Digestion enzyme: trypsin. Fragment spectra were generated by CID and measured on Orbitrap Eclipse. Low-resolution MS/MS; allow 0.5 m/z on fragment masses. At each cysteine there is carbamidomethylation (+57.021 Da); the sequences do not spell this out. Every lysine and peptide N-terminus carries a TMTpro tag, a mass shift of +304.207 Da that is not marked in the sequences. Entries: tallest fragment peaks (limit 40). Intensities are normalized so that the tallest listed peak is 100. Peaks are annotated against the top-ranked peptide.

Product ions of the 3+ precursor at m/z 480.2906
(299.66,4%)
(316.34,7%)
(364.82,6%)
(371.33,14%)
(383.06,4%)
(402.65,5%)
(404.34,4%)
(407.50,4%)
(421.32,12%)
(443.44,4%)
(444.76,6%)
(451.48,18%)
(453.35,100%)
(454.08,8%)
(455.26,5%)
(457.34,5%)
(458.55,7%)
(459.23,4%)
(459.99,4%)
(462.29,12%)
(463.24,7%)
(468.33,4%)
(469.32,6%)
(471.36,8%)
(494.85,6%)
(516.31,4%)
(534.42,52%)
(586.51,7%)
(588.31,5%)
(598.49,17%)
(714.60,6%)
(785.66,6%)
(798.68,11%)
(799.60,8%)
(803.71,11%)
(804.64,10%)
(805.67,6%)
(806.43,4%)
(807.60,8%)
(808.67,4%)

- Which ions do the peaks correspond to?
  451.48 is y1 +K, 598.49 is y2 +M(ox), 453.35 is y5++ +PPL, 534.42 is b2 +TQ, 421.32 is b5++ +PPL

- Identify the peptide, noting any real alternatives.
  1) TQPPLM(ox)K - very likely

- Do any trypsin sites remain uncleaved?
  Count: 0.

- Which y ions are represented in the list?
  y1, y2 and y5.

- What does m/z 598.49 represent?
  That peak, m/z 598.49, is y2: the last 2 residues (MK), charge 1+.

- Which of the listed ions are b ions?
  b2 and b5.